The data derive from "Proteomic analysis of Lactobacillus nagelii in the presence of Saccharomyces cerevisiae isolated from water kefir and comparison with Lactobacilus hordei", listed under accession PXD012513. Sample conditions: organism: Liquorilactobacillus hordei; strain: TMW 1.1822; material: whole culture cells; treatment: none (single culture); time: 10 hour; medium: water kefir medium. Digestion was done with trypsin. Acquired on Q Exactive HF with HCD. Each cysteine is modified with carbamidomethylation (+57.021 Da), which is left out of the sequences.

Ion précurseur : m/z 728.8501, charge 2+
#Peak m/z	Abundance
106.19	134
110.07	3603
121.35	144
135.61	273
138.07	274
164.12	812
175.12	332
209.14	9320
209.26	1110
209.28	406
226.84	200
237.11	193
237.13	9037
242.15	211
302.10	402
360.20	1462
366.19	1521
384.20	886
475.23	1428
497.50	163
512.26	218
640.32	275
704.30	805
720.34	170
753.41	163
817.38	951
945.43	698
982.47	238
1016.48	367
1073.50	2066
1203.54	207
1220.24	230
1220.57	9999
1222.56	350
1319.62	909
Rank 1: HVFGAQLNDDANR
Assignment confidence: firm
Runners-up: -
Modifications: none | Elemental formula: C61H93N21O21 | Calculated mass: 1455.6855 Da | Error: +0.1 ppm | Share of listed intensity explained: 91% | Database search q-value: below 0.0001 | From protein: Cell cycle protein GpsB (gpsB, A0A3Q8C9V1) | Location: 97-109 | Organism: Liquorilactobacillus hordei | Stretches of unproven order: N8-D9, A11-N12
What each peak is: y11 at 1220.57, a2 at 209.14, b2 at 237.13, Imm-H at 110.07, y10 at 1073.50, b3-H2O at 366.19, y3 at 360.20, y4 at 475.23, y7 at 817.38, y12 at 1319.62, b3 at 384.20, y6 at 704.30, y8 at 945.43, y9 at 1016.48, y1 at 175.12, b6 at 640.32, b9 at 982.47, b5 at 512.26, QL internal at 242.15, y11-NH3 at 1203.54, parent-NH3 2+ at 720.34, b7 at 753.41